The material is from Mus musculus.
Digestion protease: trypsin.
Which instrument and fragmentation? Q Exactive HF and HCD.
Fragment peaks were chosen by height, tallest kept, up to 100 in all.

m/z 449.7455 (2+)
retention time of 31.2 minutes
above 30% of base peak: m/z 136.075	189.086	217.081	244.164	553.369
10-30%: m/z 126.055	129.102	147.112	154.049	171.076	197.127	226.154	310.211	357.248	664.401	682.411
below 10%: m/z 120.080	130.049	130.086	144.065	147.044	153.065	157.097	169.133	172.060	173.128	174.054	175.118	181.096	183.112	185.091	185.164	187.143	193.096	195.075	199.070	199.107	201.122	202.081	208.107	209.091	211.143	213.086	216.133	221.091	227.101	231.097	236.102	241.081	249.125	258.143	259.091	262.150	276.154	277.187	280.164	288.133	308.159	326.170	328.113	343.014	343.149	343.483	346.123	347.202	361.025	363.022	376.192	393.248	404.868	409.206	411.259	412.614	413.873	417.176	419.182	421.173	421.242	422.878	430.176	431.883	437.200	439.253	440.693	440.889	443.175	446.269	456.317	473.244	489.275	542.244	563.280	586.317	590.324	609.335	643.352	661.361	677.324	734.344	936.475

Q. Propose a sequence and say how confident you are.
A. SEEPVIPK
Est. probability: 99%
Alternative assignments: nothing close

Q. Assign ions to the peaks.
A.
y(1)-H2O: 129.10
y(1)-NH3: 130.09
y(1): 147.11
int(PV-CO): 169.13
a(2): 189.09
int(PV): 197.13
b(2)-H2O: 199.07
int(EP-CO): 199.11
int(EP-H2O): 209.09
int(IP): 211.14
b(2): 217.08
y(2)-H2O: 226.15
int(EP): 227.10
int(EE-CO): 231.10
int(EE-H2O): 241.08
y(2): 244.16
int(EE): 259.09
y(5)^2+: 277.19
int(EPV-H2O): 308.16
int(PVI): 310.21
int(EPV): 326.17
b(3)-H2O: 328.11
b(3): 346.12
y(3): 357.25
int(EPVI): 439.25
b(4): 443.18
y(4): 456.32
b(5): 542.24
y(5): 553.37
y(6)-H2O: 664.40
y(6): 682.41

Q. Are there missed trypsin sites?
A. No, none.

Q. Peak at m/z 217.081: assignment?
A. m/z 217.081 is b(2): the first 2 residues (SE), charge 1+.

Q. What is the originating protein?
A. Titin (Ttn, A2ASS6), residues 32105 to 32112.